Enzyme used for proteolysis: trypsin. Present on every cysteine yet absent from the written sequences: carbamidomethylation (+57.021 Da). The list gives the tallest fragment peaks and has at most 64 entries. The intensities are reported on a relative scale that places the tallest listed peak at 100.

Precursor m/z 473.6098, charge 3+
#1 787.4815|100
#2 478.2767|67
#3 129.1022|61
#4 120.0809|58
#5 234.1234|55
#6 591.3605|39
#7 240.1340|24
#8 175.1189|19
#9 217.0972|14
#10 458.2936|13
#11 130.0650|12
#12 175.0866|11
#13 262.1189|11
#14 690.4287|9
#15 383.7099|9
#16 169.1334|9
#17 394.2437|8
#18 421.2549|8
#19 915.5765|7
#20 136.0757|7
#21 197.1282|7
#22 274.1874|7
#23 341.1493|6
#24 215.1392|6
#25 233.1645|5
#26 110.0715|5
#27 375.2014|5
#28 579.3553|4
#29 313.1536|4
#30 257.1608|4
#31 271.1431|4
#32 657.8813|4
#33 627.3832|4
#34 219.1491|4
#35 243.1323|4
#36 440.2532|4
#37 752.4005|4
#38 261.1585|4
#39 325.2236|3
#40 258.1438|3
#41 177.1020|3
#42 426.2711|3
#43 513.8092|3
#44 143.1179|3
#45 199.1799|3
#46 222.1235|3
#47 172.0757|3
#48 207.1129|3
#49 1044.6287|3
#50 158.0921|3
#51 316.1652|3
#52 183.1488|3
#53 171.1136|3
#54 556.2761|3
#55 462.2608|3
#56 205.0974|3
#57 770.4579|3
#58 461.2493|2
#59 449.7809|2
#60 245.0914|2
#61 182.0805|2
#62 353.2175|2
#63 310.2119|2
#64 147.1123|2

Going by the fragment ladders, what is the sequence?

Precursor m/z 473.6098, charge 3+, neutral mass 1417.808 Da.

y series read C-terminus first; origin at water plus a proton (19.018):
y1 175.1189: +156.1011 = R
y2 274.1874: +99.0685 = V
y3 421.2549: +147.0675 = F
y4 478.2767: +57.0218 = G
y5 591.3605: +113.0838 = L/I
y6 690.4287: +99.0682 = V
y7 787.4815: +97.0528 = P
y8 915.5765: +128.0950 = K
y9 1044.6287: +129.0522 = E
The whole peptide (MH+) lies 374.19 above the last y ion, matching a stretch of undetermined residues

Reading from the N-terminal end, the b series starts at a proton (1.007):
b2 262.1189: +261.1116 = a gap, perhaps F + N
b3 375.2014: +113.0825 = L/I

These steps get as far as [gap 261.1116]LEKPVLGFVR, leaving the gaps open. Read L as L or I.

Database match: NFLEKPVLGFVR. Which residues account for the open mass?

261.1116 Da is NF, whose residues add up to 261.111.
Whole peptide: calculated 1417.808 Da, measured 1417.808.

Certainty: very high, 99%
Fragment ions: 120.08 (immonium F); 143.12 (int. LG-CO); 158.09 (y1-NH3); 169.13 (int. PV-CO); 171.11 (int. LG); 175.12 (y1); 177.10 (int. GF-CO); 197.13 (int. PV); 205.10 (int. GF); 215.14 (int. LE-CO); 233.16 (int. FL-CO); 234.12 (a2); 240.13 (int. EK-H2O); 243.13 (int. LE); 245.09 (b2-NH3); 257.16 (y2-NH3); 258.14 (int. EK); 261.16 (int. FL); 262.12 (b2); 274.19 (y2); 310.21 (int. PVL); 325.22 (int. KPV); 375.20 (b3); 394.24 (y7++); 421.25 (y3); 449.78 (y8-NH3++); 458.29 (y8++); 461.25 (y4-NH3); 478.28 (y4); 513.81 (y9-H2O++); 579.36 (y10++); 591.36 (y5); 690.43 (y6); 770.46 (y7-NH3); 787.48 (y7); 915.58 (y8); 1044.63 (y9)